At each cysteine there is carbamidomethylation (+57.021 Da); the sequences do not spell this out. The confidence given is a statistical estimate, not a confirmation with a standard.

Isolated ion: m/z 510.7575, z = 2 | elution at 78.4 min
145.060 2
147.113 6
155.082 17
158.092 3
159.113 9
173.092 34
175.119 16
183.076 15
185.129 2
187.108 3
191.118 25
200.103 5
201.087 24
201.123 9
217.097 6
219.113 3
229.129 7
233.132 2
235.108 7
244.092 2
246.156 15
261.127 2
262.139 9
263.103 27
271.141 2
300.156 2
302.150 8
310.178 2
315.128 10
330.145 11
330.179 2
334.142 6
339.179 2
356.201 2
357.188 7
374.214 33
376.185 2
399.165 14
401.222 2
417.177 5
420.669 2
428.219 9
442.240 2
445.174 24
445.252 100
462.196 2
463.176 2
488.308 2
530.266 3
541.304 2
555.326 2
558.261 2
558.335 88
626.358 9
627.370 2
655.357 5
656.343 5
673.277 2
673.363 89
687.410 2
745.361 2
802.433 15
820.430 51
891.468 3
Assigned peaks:
175.119 y1
246.156 y2
374.214 y3
445.252 y4
558.335 y5
673.363 y6
820.430 y7
891.468 y8
201.087 b2
158.092 y1-NH3
229.129 y2-NH3
356.201 y3-H2O
357.188 y3-NH3
541.304 y5-NH3
655.357 y6-H2O
183.076 b2-H2O
330.145 b3-H2O
445.174 b4-H2O
558.261 b5-H2O
173.092 a2
185.129 LA internal
191.118 AF-CO internal
200.103 AQ internal
219.113 AF internal
235.108 FD-CO internal
263.103 FD internal
271.141 AQA internal
300.156 DLA internal
334.142 AFD internal
376.185 FDL internal
Peptide candidates:
1) EAFDLAQAR	99%
Modified residues: none | Elemental formula: C44H69N13O15 | Monoisotopic mass: 1019.5036 Da | Error: -3.1 ppm | Matched intensity: 78% | Protein match: Uncharacterized protein (B9G79_12915, A0A1Z3NA96) | Order taken from the database: none

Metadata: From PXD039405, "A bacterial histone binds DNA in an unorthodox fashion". Experimental condition: organism: Bdellovibrio bacteriovorus; material: cells; extract: whole cell extract; method: Q Exactive, HCD, 120 min gradient. enzyme=trypsin. The method of fragmentation was HCD.